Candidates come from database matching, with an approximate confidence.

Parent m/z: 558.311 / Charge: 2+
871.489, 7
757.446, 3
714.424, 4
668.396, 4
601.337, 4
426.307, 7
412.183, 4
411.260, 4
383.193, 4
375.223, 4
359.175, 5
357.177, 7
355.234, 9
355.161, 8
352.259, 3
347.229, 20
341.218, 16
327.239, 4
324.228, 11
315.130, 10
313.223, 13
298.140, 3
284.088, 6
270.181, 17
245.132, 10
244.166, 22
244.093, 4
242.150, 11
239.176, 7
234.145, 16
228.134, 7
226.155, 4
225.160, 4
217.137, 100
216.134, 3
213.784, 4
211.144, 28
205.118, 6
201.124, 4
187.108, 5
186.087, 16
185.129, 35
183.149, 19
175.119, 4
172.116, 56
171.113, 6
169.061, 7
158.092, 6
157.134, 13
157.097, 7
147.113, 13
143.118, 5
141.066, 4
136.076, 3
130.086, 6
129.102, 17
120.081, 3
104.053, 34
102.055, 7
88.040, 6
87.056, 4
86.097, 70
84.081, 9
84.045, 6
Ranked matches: {"MINAEPIISK": 0.99}
Formula: C49H86N12O15S
Calculated monoisotopic mass: 1114.6056 Da
Share of listed intensity explained: 61%
Cleavages seen: 5 of 9
Protein: Epoxyqueuosine reductase QueH (queH, A0A0H3JUG6)
Location: 1-10
Taxon: Staphylococcus aureus
Annotated peaks: 217.14: a2; 86.10: Imm-L/I; 104.05: Imm-M; 211.14: int. PI; 347.23: y3; 183.15: int. PI-28; 129.10: y1-18; 270.18: y5-18^2+; 234.15: y2; 186.09: int. NA; 147.11: y1; 324.23: int. PII; 245.13: b2; 315.13: int. NAE; 84.08: Imm-K-17; 102.06: Imm-E; 871.49: y8; 228.13: int. IN; 84.05: Imm-E-18; 130.09: y1-17; 158.09: int. NA-28; 359.18: b3; 87.06: Imm-N; 411.26: int. PIIS; 201.12: int. IS; 412.18: int. NAEP; 668.40: y6-18; 216.13: y2-18; 298.14: int. AEP; 757.45: y7

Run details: The origin of the sample is Staphylococcus aureus. The study asks how a phage-resistant clinical Staphylococcus aureus strain of sequence type 239 responds to infection with a Herelleviridae phage. Exponential cultures were either infected with phage vB_SauM-515A1 at MOI 10 or left uninfected for 30 min, in three biological replicates, and analysed by proteomics alongside transcriptomics. Cells were lysed with lysostaphin and deoxycholate, reduced with TCEP, alkylated with chloroacetamide, precipitated with chloroform-methanol, digested with trypsin and desalted on C18. Analysis was by nanoLC reversed-phase C18 on a Q Exactive HF-X with nano-ESI. Sample conditions: strain: SA191REV (sequence type 239); material: cells; medium: LB. Cleavage enzyme: trypsin.